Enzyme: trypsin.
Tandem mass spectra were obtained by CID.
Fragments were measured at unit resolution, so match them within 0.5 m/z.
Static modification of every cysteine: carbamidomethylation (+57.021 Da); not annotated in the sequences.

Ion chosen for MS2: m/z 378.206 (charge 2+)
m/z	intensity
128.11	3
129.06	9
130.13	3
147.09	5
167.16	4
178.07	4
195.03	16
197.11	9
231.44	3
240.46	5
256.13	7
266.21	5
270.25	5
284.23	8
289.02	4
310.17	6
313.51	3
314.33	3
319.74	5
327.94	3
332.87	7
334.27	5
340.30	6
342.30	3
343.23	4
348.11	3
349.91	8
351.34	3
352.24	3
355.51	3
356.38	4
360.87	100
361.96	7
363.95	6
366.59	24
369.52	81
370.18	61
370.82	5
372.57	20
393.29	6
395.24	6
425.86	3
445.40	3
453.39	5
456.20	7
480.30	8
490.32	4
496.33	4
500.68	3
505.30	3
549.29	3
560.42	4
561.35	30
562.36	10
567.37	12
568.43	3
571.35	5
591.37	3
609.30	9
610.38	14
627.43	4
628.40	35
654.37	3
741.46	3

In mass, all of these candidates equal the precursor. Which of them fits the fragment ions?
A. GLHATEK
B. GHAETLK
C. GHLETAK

B = GHAETLK.

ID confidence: 99%
Matched peaks:
147.09  y1+
490.32  y4+
561.35  y5+
195.03  b2+
266.21  b3+
395.24  b4+
496.33  b5+
609.30  b6+
129.06  y1-H2O+
343.23  y3-H2O+
167.16  a2+
369.52  precursor-H2O++
370.18  precursor-NH3++
562.36  y5+ M+1